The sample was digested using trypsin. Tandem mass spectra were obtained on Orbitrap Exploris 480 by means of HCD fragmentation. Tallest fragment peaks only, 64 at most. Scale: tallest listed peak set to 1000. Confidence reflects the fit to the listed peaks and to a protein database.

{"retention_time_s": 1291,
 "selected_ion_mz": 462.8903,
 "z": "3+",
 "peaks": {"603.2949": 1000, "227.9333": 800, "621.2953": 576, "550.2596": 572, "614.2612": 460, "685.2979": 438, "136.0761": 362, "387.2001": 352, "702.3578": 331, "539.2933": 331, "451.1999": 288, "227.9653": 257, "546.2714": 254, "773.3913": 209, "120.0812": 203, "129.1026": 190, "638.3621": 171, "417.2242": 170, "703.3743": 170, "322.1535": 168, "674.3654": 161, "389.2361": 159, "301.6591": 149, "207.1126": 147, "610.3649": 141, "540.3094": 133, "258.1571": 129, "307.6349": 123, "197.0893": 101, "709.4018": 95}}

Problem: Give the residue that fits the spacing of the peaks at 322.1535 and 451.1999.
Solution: Delta = 129.0464; match: glutamate (E) (residue mass 129.0426).

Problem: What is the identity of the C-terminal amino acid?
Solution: R, that is, arginine.

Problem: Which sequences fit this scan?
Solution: RM[Oxidation]IEGVAYEM[Oxidation]R (prob. 0.99)

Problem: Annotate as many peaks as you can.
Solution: 322.1535 y2; 451.1999 y3; 614.2612 y4; 307.6349 y4^2+; 685.2979 y5; 417.2242 b3; 546.2714 b4; 603.2949 b5; 702.3578 b6; 773.3913 b7; 387.2001 b7^2+; 258.1571 y2-CH4SO; 550.2596 y4-CH4SO; 621.2953 y5-CH4SO; 539.2933 b5-CH4SO; 638.3621 b6-CH4SO; 709.4018 b7-CH4SO; 389.2361 a3; 674.3654 a6; 136.0761 immonium Y

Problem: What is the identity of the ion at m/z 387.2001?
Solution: The signal at m/z 387.2001 is annotated b7^2+: the first 7 residues (RMIEGVA), charge 2+.